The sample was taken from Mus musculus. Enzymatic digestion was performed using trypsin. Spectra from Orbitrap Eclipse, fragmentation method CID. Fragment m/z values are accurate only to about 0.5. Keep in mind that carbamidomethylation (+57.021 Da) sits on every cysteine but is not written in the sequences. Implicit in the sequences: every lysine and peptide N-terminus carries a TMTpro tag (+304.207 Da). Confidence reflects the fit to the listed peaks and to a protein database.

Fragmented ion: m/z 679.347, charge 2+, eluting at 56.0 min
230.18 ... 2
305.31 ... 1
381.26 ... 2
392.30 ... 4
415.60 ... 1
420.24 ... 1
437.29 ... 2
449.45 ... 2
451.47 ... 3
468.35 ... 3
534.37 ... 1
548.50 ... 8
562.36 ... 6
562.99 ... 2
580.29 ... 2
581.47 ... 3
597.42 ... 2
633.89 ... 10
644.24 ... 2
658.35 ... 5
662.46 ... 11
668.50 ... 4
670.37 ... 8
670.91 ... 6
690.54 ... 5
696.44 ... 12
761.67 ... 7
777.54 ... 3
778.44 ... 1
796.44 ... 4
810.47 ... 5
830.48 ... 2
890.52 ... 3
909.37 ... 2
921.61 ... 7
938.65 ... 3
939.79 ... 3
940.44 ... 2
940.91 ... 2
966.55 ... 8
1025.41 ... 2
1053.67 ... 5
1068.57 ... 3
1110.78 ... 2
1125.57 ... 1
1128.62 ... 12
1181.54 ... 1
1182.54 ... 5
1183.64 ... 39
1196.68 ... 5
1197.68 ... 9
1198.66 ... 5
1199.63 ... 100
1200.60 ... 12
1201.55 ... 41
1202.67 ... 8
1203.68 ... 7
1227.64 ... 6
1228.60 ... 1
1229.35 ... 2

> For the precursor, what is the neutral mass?
Multiplying (m/z − 1.00728) by 2 gives a neutral mass of 1356.679 Da.

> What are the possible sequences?
SGIQACFDR (prob. 99%)

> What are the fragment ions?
{"b1": 392.30, "y3": 437.29, "b2": 449.45, "b3": 562.36, "a4": 662.46, "y5": 668.50, "precursor-H2O^2+": 670.37, "b4": 690.54, "b5": 761.67, "y6": 796.44, "b6": 921.61, "y8": 966.55, "b7": 1068.57, "b8": 1183.64}